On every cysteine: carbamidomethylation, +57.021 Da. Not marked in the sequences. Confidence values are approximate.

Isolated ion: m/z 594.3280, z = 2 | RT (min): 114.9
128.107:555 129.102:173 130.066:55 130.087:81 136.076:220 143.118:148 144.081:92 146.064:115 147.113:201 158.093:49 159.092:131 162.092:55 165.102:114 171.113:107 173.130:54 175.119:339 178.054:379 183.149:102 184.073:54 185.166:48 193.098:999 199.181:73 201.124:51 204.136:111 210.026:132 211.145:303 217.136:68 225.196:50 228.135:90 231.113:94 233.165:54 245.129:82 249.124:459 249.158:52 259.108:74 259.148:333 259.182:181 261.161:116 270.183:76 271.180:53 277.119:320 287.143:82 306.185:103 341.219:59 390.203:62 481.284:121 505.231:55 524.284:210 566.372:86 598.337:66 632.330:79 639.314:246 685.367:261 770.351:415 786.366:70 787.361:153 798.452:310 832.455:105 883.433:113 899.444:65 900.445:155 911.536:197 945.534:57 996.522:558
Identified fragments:
175.119,y1 +R
598.337,y4 +YFL
685.367,y5 +S
798.452,y6 +L
911.536,y7 +L
277.119,b2 +(ac)-SF
390.203,b3 +L
900.445,b7
158.093,y1-17
271.180,y2-17
259.108,b2-18
249.124,a2
136.076,imm. Y
First choice: (ac)-SFLLSYFLR
Reliability: 80%
Not ruled out: n/a

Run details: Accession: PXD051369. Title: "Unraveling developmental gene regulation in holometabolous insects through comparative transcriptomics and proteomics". Sampled organism(s): Bombyx mori. Sample details: material: whole animal; time: pupa, day 3 post-pupation; stage: pupa. Peptides were generated by digestion with trypsin. Mass spectrometer: Orbitrap Exploris 480. Fragmentation method: HCD.